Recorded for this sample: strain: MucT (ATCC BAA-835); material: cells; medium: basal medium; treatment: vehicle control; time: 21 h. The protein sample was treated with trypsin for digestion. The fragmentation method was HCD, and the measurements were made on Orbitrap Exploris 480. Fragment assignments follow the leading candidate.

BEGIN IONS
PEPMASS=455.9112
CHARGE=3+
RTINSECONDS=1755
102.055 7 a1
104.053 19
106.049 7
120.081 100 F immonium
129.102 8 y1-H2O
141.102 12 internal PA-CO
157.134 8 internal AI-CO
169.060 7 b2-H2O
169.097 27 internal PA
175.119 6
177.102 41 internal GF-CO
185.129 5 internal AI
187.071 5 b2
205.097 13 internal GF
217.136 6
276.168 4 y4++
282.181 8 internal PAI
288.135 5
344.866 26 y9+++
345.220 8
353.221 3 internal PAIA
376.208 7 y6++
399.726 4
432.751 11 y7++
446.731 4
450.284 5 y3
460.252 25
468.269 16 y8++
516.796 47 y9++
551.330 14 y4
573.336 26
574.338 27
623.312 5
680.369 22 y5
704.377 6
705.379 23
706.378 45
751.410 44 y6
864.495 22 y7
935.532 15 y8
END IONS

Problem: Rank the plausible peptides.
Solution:
1. EGFPAIAETFRK	99%